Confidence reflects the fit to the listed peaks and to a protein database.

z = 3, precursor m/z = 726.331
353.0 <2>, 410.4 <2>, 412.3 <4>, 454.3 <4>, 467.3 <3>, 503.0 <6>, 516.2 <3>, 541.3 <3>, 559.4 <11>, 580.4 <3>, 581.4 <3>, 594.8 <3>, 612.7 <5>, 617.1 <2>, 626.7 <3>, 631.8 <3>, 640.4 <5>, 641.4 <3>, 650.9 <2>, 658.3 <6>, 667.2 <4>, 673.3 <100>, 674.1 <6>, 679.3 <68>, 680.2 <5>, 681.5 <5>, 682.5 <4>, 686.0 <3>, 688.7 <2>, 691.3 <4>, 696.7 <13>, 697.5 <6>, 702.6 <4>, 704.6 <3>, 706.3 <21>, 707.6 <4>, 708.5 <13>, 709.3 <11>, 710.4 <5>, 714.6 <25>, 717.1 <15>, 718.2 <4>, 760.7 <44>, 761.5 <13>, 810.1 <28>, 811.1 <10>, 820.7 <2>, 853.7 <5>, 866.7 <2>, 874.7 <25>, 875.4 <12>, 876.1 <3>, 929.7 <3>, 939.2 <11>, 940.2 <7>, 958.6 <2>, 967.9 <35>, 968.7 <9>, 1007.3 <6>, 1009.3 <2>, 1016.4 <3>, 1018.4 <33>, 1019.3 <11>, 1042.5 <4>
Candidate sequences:
  AATGEEVSAEDLGGADLHC(+47.98)RK - 85%
Elemental formula: C86H141N27O37S | Intensity explained: 43% | Neutral mass: 2175.971 Da | Stretches of unproven order: E10-H18, C19-K21
Fragment assignments: y3 at 454.3 | y12²⁺ at 681.5 | y13²⁺ at 717.1 | y14²⁺ at 760.7 | y15²⁺ at 810.1 | y16²⁺ at 874.7 | y17²⁺ at 939.2 | y18²⁺ at 967.9 | y19²⁺ at 1018.4 | y19³⁺ at 679.3 | b7 at 658.3 | y10²⁺ or b6 at 559.4

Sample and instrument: Source species: Mus musculus. Streptavidin pull-down of biotinylated proteins, SDS-PAGE cut into 15 slices per lane, in-gel trypsin digestion; nanoLC C18 with LTQ-Orbitrap Velos Pro, top-12 data-dependent ion-trap CID, Mascot search. Experimental condition: strain: Neuro2a; material: cells; treatment: biotin; extract: streptavidin pull-down, SDS-PAGE gel slice, in-gel trypsin digest; method: nanoLC C18, LTQ-Orbitrap Velos Pro, data-dependent CID. Protease for the digest: trypsin. Fragment m/z values are accurate only to about 0.5.